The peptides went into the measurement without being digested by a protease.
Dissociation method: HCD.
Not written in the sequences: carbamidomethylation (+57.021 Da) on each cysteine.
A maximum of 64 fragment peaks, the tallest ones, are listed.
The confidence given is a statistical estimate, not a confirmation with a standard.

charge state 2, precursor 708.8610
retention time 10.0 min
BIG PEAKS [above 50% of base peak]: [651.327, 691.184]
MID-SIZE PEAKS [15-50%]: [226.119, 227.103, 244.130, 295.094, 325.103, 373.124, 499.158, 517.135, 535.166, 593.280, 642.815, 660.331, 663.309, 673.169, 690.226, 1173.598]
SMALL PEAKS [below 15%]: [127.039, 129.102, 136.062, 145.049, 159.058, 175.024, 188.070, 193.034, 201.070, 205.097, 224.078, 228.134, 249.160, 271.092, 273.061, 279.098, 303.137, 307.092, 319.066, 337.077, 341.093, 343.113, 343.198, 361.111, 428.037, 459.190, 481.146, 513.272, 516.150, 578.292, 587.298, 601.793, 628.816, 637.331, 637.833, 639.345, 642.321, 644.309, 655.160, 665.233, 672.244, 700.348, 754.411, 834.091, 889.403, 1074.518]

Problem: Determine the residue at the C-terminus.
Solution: Residue: proline (P).

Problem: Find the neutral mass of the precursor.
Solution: Subtract 1.00728 from the m/z and multiply the result by 2: 1415.707 Da.

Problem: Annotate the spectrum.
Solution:
- 244.130: y2
- 343.198: y3
- 754.411: y7
- 513.272: y9++
- 663.309: b5
- 889.403: b7
- 1074.518: b9
- 1173.598: b10
- 587.298: b10++
- 651.327: b11++
- 226.119: y2-H2O
- 227.103: y2-NH3
- 639.345: y6-H2O
- 578.292: b10-H2O++
- 642.321: b11-H2O++
- 642.815: b11-NH3++
- 249.160: a2
- 700.348: parent-NH3++

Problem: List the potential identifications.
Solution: IYDRDPEGKVQP [near certain, 99%]